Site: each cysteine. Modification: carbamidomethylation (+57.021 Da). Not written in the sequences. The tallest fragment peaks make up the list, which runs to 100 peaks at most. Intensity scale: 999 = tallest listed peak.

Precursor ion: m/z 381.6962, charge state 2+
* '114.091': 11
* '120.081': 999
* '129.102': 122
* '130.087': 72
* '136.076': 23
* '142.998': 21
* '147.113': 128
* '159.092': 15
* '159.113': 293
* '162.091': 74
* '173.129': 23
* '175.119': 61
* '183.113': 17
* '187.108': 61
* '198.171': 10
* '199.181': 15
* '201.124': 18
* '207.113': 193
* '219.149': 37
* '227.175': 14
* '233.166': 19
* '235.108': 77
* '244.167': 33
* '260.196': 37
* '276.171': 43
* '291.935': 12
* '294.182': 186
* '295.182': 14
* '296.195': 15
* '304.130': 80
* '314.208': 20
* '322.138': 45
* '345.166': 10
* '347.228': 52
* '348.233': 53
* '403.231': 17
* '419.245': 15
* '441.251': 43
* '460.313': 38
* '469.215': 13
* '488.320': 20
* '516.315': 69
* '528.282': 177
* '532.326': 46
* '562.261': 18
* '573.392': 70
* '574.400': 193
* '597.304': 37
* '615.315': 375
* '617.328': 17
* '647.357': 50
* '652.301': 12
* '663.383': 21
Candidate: FSSFFK - high
PTMs: none; Chemical formula: C39H51N7O9; Bonds covered: 5 of 5; Neutral mass: 761.378 Da; Order not fixed by the main ion series: none
Ions assigned: {"y1": 147.113, "y2": 294.182, "y3": 441.251, "y4": 528.282, "y5": 615.315, "b2": 235.108, "b3": 322.138, "y1-H2O": 129.102, "y1-NH3": 130.087, "y2-H2O": 276.171, "y5-H2O": 597.304, "b3-H2O": 304.130, "a2": 207.113, "F immonium": 120.081}

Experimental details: Organism of origin: Homo sapiens. The digest was prepared with trypsin. The method of fragmentation was HCD.